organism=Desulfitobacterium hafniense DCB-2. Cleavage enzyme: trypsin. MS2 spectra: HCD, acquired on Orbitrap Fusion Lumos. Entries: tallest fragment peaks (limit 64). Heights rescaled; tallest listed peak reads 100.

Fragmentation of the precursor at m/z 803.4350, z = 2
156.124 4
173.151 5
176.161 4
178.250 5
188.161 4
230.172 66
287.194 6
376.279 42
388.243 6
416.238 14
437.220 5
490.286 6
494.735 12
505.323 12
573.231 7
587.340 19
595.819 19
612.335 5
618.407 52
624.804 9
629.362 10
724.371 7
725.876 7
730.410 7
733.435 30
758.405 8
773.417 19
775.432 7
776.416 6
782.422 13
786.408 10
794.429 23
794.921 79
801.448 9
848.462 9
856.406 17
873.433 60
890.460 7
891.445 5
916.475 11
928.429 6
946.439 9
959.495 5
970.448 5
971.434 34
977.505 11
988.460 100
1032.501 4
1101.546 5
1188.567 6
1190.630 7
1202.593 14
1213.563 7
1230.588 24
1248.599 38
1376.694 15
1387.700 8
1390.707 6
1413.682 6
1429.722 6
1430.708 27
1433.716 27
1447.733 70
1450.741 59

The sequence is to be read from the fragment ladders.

Converting the precursor at m/z 803.4350 (2+) to neutral mass gives 1604.855 Da.

The y ions, taken from the C-terminus, build up from water plus a proton (19.018):
y1 376.279: +357.261 = K(+229.16)
y2 505.323: +129.044 = E
y3 618.407: +113.084 = L/I
y4 733.435: +115.028 = D
y5 848.462: +115.027 = D
y6 977.505: +129.043 = E
y8 1190.630: +213.125 = a gap that could be G + R, or N + V
Taking the last y ion from MH+ leaves 415.23 = a gap that could be W, or A + D, or E + G, after taking off the terminal +229.16

The b ladder begins at 1.007 (a proton) and is read from the N-terminus:
b1 287.194: +286.187 = G with the terminal +229.16
b2 416.238: +129.044 = E
b4 629.362: +213.124 = a gap that could be G + R, or N + V
b5 758.405: +129.043 = E
b6 873.433: +115.028 = D
b7 988.460: +115.027 = D
b8 1101.546: +113.086 = L/I
b9 1230.588: +129.042 = E
What remains between the final b ion and the whole peptide (MH+, less water)? 357.26 = K(+229.16)

Result: [+229.1629]-GE[gap 213.124]EDDLEK[+229.1629], incomplete where a mass is shown. Mass does not tell L from I, so L stands for either.

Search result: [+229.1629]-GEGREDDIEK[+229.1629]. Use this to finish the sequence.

Gap 213.124 -> GR (213.123)
Peptide mass: 1604.841 Da (calculated).

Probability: 99%
Ions assigned: 988.460: b7; 794.921: precursor-NH3²⁺; 230.172: tag ion; 873.433: b6; 618.407: y3; 376.279: y1; 971.434: b7-NH3; 733.435: y4; 1230.588: b9; 794.429: precursor-H2O²⁺; 595.819: y8²⁺; 856.406: b6-NH3; 1202.593: a9; 416.238: b2; 494.735: b7²⁺; 505.323: y2; 977.505: y6; 629.362: b4; 848.462: y5; 758.405: b5; 730.410: a5; 1190.630: y8; 1213.563: b9-NH3; 388.243: a2; 287.194: b1; 437.220: b6²⁺; 970.448: b7-H2O; 959.495: y6-H2O; 1101.546: b8; 612.335: b4-NH3